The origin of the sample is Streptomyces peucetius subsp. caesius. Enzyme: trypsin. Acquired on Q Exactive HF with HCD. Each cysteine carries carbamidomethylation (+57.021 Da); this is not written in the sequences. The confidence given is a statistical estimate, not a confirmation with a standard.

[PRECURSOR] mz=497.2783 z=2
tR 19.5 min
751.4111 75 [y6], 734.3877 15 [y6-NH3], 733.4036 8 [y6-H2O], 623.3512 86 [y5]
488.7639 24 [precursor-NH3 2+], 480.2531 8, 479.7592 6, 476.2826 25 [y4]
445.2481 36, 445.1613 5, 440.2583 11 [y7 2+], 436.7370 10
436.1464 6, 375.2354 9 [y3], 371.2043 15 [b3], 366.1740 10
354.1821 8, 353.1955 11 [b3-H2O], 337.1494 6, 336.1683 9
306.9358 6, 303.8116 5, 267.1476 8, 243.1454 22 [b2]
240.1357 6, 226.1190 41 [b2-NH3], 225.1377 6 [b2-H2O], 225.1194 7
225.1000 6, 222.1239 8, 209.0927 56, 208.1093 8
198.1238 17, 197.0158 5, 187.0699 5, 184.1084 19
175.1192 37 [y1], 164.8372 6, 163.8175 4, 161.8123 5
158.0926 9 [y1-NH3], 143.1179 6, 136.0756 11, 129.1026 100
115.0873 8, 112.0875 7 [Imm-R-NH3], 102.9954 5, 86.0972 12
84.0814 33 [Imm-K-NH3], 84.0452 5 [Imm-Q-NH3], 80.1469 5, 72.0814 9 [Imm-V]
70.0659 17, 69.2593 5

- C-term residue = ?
  The residue is arginine (R).

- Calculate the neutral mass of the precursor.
  Computed: 992.542 Da. Method: (m/z − 1.00728) × 2.

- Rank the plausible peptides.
  NKQFTTVR (high)